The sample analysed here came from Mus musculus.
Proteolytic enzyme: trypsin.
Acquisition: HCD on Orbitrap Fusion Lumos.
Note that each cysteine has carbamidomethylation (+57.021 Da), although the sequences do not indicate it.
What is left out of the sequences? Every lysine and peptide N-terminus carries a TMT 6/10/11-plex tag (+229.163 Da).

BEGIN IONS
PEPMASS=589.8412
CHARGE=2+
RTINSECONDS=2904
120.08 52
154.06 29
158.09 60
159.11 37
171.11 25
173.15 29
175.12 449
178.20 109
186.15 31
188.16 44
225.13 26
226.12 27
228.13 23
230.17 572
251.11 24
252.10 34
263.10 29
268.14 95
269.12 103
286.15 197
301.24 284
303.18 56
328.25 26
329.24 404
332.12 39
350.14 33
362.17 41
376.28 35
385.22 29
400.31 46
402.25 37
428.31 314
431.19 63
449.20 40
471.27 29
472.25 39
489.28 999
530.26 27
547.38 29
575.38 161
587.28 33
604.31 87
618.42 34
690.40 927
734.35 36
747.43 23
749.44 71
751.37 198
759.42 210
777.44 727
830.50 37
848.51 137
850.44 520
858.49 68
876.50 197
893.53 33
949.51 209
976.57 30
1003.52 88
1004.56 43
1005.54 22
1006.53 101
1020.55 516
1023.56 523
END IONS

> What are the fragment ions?
489.28 -> y4; 690.40 -> b4; 777.44 -> b5; 230.17 -> whole tag; 850.44 -> y7; 175.12 -> y1; 329.24 -> b1; 428.31 -> b2; 301.24 -> a1; 759.42 -> b5-H2O; 751.37 -> y6; 286.15 -> y2-NH3; 876.50 -> b6; 575.38 -> b3; 848.51 -> a6; 604.31 -> y5; 749.44 -> a5; 858.49 -> b6-H2O; 158.09 -> y1-NH3; 303.18 -> y2; 120.08 -> imm(F); 400.31 -> a2; 1004.56 -> b7; 362.17 -> internal VFD; 449.20 -> internal VFDS; 332.12 -> internal FDS-H2O; 472.25 -> y4-NH3; 402.25 -> y3; 734.35 -> y6-NH3; 350.14 -> internal FDS; 587.28 -> y5-NH3; 976.57 -> a7; 547.38 -> a3; 263.10 -> internal FD; 385.22 -> y3-NH3; 471.27 -> y4-H2O; 228.13 -> internal VQ

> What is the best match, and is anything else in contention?
VVFDSVQR [confident]

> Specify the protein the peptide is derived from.
Acylamino-acid-releasing enzyme (Apeh, Q8R146), residues 376 to 383.

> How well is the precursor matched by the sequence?
Taking 589.8402 as the calculated m/z, the error equals +1.7 ppm.